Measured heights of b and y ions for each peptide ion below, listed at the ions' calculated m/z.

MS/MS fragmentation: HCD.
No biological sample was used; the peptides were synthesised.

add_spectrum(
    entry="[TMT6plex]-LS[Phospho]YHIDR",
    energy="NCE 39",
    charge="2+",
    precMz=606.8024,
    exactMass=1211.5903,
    MZ=[175.119,290.146,343.254,403.230,405.691,540.289,703.352,923.459],
    i=[999,110,180,70,20,110,110,10],
    assignment=["y1+","y2+","b1+","y3+","b4++","y4+","y5+","b5+"]
)

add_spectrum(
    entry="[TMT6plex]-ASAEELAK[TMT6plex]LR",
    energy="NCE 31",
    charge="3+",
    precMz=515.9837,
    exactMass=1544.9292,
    MZ=[175.119,415.295,479.816,588.319,629.874,686.416,717.362],
    i=[400,999,599,200,400,400,400],
    assignment=["y1+","y5++","y6++","b4+","b8++","b9++","b5+"]
)

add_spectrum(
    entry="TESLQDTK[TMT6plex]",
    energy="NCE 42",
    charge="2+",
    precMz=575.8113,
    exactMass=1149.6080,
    MZ=[231.098,318.130,376.276,477.323,592.350,720.409,833.493,920.525],
    i=[929,450,639,999,729,480,100,130],
    assignment=["b2+","b3+","y1+","y2+","y3+","y4+","y5+","y6+"]
)

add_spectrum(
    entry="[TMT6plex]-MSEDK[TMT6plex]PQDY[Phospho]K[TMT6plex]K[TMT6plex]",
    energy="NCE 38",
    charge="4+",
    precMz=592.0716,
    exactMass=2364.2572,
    MZ=[361.211,367.270,376.276,439.572,448.243,488.785,525.289,546.299,558.658,573.815,577.285,597.000,637.844,658.854,664.004,669.025,692.312,695.358],
    i=[170,30,460,30,60,609,480,110,999,50,120,100,80,390,30,140,739,490],
    assignment=["b1+","y2++","y1+","y6+++","b2+","y3++","b5++","y4++","y7+++","b6++","b3+","y8+++","b7++","y6++","b10+++","y10+++","b4+","b8++"]
)

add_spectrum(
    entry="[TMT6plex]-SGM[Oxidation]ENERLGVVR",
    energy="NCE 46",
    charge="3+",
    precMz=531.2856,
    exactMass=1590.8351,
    MZ=[175.119,274.187,317.202,350.235,373.256,374.224,414.756,430.277,471.778,521.259,536.299,543.361,610.301,764.345],
    i=[999,120,110,140,60,300,40,579,120,60,120,490,20,10],
    assignment=["y1+","y2+","b1+","y6++","y3+","b2+","y7++","y4+","y8++","b3+","y9++","y5+","b9++","b5+"]
)

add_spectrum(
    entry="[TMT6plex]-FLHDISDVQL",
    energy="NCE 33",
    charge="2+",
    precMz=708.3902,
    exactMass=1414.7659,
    MZ=[260.160,377.239,428.250,471.766,490.323,520.275,529.279,578.814,627.382,742.409,855.493,942.525,1057.552,1156.620],
    i=[60,20,120,80,40,140,999,120,40,90,40,10,90,50],
    assignment=["y2+","b1+","b5++","b6++","b2+","y9++","b7++","b8++","b3+","b4+","b5+","b6+","b7+","b8+"]
)

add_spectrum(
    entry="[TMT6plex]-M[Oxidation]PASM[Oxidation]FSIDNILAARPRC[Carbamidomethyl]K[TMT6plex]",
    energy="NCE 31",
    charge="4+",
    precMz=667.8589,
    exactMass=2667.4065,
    MZ=[377.206,476.620,544.321,545.295,552.657,581.668,600.863,630.691,632.328,657.406,714.427,764.743,771.940,779.363,828.482,871.998,945.533,1013.463],
    i=[428,999,143,143,143,143,856,285,285,285,428,714,999,428,428,428,285,143],
    assignment=["b1+","y10+++","y7++","b3+","y12+++","y13+++","y8++","y14+++","b4+","y9++","y10++","y18+++","y11++","b5+","y12++","y13++","y14++","b7+"]
)

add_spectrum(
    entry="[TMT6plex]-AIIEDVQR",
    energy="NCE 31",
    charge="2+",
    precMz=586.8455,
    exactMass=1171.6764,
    MZ=[175.119,301.207,303.178,402.246,414.291,517.273,527.375,646.315,656.418,759.400,771.445,870.513,872.484,998.572],
    i=[579,220,20,919,220,130,150,60,200,140,999,230,170,220],
    assignment=["y1+","b1+","y2+","y3+","b2+","y4+","b3+","y5+","b4+","y6+","b5+","b6+","y7+","b7+"]
)

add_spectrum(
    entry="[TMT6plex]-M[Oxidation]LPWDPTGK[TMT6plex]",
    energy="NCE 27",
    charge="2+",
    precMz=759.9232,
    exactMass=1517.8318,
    MZ=[376.276,377.206,433.297,490.290,515.282,571.824,631.398,746.425,773.422,888.449,1029.557,1142.641],
    i=[41,143,41,306,20,41,999,82,20,449,245,61],
    assignment=["y1+","b1+","y2+","b2+","y7++","y8++","y4+","y5+","b4+","b5+","y7+","y8+"]
)

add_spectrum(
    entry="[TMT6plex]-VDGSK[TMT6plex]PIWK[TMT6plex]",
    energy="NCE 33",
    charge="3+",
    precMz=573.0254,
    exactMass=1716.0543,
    MZ=[329.239,376.276,444.266,473.292,501.287,521.818,562.355,565.379,578.361,588.319,608.895,637.405,671.400,675.439,694.919,772.492],
    i=[220,320,579,789,40,40,410,100,370,90,40,999,110,60,400,579],
    assignment=["b1+","y1+","b2+","b5++","b3+","b6++","y2+","y5++","b7++","b4+","y6++","y7++","b8++","y3+","y8++","y4+"]
)

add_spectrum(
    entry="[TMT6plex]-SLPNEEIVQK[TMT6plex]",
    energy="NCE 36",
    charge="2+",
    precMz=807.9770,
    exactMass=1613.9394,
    MZ=[317.202,376.276,430.286,504.334,527.339,593.337,603.403,641.382,649.880,716.487,770.425,845.529,899.467,974.572,1012.551,1088.615,1111.620,1185.668,1239.678,1298.752],
    i=[819,420,989,529,20,60,470,100,50,250,160,200,410,100,300,80,250,999,110,140],
    assignment=["b1+","y1+","b2+","y2+","b3+","y8++","y3+","b4+","y9++","y4+","b5+","y5+","b6+","y6+","b7+","y7+","b8+","y8+","b9+","y9+"]
)

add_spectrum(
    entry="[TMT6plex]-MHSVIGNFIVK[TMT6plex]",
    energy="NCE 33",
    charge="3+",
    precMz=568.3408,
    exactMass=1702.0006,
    MZ=[238.176,249.638,293.154,342.689,361.211,376.276,399.231,427.741,475.344,484.763,498.270,558.297,585.302,588.428,614.839,684.370,735.497,797.454,849.540,854.476,906.561,968.518,1019.645,1115.587],
    i=[10,40,210,230,30,460,130,170,999,490,70,350,150,390,10,200,90,80,30,40,100,50,20,20],
    assignment=["y2++","b2++","b3++","b4++","b1+","y1+","b5++","b6++","y2+","b7++","b2+","b8++","b3+","y3+","b9++","b4+","y4+","b5+","y5+","b6+","y6+","b7+","y7+","b8+"]
)